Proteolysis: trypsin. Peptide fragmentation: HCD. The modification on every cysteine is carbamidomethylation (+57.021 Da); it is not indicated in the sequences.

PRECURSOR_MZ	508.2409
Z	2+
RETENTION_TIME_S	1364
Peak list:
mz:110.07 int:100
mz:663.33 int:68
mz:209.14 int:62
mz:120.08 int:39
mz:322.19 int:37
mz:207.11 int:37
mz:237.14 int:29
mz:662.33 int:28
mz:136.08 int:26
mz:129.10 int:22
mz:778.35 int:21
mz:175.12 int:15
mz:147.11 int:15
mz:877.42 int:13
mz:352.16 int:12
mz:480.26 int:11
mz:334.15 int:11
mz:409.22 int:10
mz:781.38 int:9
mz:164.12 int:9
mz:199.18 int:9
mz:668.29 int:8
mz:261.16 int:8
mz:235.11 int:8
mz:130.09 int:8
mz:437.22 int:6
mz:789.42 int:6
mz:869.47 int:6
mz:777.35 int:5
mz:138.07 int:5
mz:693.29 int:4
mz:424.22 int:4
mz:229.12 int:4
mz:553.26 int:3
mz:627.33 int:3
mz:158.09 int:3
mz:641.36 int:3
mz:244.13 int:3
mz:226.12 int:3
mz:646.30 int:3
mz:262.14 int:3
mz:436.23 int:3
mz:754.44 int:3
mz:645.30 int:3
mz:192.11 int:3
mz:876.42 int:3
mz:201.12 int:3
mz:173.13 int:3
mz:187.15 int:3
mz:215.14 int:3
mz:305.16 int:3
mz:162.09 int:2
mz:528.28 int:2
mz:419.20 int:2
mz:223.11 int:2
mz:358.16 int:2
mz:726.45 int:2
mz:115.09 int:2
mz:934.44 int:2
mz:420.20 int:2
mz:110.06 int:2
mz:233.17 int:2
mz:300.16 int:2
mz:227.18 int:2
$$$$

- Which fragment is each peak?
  {"147.11": "y1", "261.16": "y2", "424.22": "y3", "553.26": "y4", "668.29": "y5", "781.38": "y6", "235.11": "b2", "129.10": "y1-H2O", "130.09": "y1-NH3", "244.13": "y2-NH3", "207.11": "a2", "358.16": "IDE internal", "120.08": "imm F", "136.08": "imm Y"}

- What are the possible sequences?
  {"SFIDEYNK": "high, 99%"}

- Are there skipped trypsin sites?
  None were missed.

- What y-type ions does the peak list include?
  y1, y2, y3, y4, y5 and y6.